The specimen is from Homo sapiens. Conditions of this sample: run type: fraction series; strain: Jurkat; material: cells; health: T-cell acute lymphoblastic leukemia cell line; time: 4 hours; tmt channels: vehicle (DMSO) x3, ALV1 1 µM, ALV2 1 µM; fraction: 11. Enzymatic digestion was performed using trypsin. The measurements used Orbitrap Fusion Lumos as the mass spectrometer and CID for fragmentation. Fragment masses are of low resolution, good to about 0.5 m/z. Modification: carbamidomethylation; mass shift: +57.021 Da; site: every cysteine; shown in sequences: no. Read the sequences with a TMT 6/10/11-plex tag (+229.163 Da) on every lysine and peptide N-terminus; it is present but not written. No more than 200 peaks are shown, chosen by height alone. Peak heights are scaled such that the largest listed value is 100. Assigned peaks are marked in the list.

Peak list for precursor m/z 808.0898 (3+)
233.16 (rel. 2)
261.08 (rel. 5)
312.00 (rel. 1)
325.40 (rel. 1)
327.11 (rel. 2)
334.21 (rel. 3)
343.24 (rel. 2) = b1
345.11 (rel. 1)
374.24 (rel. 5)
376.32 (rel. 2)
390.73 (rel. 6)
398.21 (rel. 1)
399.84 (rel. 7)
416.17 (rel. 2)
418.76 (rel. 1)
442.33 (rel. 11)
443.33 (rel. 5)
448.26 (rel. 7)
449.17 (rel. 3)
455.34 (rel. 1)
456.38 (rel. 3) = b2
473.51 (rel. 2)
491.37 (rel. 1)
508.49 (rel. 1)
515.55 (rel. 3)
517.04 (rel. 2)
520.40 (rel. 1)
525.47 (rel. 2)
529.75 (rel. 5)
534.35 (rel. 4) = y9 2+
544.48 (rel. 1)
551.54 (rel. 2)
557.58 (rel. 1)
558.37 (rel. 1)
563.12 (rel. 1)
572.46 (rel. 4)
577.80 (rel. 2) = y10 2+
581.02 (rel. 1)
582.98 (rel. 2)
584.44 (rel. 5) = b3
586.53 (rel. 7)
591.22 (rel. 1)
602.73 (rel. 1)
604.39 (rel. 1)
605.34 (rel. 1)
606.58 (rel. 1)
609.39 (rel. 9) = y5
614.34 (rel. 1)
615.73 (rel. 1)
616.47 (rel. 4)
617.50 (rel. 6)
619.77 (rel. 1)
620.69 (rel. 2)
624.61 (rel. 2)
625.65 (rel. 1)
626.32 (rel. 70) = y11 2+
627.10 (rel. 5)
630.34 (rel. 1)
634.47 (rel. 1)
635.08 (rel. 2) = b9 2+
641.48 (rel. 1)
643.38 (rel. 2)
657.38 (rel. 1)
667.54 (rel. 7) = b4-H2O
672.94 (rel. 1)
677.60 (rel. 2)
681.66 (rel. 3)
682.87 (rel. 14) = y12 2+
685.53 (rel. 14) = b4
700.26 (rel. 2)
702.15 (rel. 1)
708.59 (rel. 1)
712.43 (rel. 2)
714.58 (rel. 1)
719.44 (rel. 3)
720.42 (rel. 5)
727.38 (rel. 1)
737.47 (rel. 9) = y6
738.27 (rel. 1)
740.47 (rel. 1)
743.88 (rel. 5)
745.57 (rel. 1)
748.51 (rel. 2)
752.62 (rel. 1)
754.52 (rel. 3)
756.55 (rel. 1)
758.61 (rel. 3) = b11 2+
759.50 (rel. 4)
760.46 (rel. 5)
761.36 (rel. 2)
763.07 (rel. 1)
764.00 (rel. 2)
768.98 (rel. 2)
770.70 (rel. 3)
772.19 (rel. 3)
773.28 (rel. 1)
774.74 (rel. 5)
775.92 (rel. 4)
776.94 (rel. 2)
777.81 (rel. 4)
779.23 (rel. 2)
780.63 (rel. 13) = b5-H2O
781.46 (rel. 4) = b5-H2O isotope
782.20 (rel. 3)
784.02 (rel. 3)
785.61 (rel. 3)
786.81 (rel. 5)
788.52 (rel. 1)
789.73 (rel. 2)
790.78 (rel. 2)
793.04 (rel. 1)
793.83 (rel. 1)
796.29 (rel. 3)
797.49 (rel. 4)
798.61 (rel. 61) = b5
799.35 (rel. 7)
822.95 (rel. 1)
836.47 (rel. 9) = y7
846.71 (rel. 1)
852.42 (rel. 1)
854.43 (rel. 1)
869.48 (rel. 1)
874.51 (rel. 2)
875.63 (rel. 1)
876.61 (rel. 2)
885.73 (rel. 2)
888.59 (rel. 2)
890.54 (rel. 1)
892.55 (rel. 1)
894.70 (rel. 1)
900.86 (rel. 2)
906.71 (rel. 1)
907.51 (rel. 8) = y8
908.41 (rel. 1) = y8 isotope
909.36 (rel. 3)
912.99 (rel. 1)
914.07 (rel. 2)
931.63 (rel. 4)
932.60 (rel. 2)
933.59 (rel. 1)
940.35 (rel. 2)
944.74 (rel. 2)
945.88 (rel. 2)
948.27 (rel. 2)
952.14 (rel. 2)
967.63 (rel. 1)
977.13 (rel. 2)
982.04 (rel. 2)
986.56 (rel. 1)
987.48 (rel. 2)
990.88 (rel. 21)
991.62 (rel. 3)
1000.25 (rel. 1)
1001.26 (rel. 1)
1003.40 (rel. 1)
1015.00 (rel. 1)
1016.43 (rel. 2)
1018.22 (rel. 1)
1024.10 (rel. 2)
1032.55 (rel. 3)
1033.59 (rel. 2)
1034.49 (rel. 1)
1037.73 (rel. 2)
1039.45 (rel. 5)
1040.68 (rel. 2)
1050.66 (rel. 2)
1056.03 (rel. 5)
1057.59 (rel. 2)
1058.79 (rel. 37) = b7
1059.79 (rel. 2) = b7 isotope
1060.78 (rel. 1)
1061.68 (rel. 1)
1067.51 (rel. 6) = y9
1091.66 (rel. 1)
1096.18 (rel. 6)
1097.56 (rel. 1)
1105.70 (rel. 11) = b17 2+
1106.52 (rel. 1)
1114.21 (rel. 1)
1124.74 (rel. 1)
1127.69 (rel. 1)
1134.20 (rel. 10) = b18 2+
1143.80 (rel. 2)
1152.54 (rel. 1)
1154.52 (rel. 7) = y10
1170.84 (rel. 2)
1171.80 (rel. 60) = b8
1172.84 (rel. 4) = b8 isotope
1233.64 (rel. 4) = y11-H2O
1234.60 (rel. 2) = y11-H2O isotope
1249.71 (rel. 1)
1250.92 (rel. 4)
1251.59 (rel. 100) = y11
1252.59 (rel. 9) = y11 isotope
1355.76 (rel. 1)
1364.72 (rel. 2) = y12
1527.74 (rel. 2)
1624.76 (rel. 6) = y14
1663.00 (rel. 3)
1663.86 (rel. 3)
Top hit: LLQTLPYLPSCAVQCHVGH
Estimated confidence: 0.99
Alternative assignments: -
Formula: C105[13C]4H173N28[15N]O29S2 | Cleavages seen: 15 of 18 | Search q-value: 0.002 | Cleavage: one end was not made by the enzyme